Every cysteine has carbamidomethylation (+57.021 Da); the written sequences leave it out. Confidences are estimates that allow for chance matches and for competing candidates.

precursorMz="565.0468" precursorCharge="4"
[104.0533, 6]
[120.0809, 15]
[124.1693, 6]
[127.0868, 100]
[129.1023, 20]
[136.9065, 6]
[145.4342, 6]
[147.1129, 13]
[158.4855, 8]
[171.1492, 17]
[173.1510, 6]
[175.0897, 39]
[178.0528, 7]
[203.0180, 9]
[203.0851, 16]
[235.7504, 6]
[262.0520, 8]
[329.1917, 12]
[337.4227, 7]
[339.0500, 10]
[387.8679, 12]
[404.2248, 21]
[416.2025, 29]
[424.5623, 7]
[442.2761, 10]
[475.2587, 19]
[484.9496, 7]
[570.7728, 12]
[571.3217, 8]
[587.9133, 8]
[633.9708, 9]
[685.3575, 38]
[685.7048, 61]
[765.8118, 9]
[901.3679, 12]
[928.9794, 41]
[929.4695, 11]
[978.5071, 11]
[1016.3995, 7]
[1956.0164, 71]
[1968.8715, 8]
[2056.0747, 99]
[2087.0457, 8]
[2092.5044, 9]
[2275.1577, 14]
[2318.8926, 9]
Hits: {"AMVVDQFREHEGEIITGVVK": "toss-up"}
Measured neutral mass: 2256.158 Da
Identified fragments:
[104.0533, 6] = imm M
[120.0809, 15] = imm F
[124.1693, 6] = ?
[127.0868, 100] = ?
[129.1023, 20] = y1-H2O
[136.9065, 6] = ?
[145.4342, 6] = ?
[147.1129, 13] = y1
[158.4855, 8] = ?
[171.1492, 17] = ?
[173.1510, 6] = ?
[175.0897, 39] = a2
[178.0528, 7] = ?
[203.0180, 9] = ?
[203.0851, 16] = b2
[235.7504, 6] = ?
[262.0520, 8] = ?
[329.1917, 12] = ?
[337.4227, 7] = ?
[339.0500, 10] = ?
[387.8679, 12] = ?
[404.2248, 21] = ?
[416.2025, 29] = ?
[424.5623, 7] = ?
[442.2761, 10] = ?
[475.2587, 19] = ?
[484.9496, 7] = ?
[570.7728, 12] = ?
[571.3217, 8] = ?
[587.9133, 8] = ?
[633.9708, 9] = ?
[685.3575, 38] = ?
[685.7048, 61] = y18^3+
[765.8118, 9] = ?
[901.3679, 12] = ?
[928.9794, 41] = y16^2+
[929.4695, 11] = b8-H2O
[978.5071, 11] = y17^2+
[1016.3995, 7] = ?
[1956.0164, 71] = y17
[1968.8715, 8] = ?
[2056.0747, 99] = ?
[2087.0457, 8] = ?
[2092.5044, 9] = ?
[2275.1577, 14] = ?
[2318.8926, 9] = ?

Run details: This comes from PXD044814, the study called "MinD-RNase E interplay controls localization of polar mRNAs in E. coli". The biological source of the sample is Escherichia coli. The sample: strain: chi1488 (minicell-producing); material: minicells (cell poles); extract: anti-GFP pull-down of MS2-GFP-bound RNA, on-bead tryptic digest. The protease used was trypsin. Tandem mass spectra were obtained on Q Exactive Plus. Processing: isotope clusters collapsed and converted to charge 1; other peaks left as measured.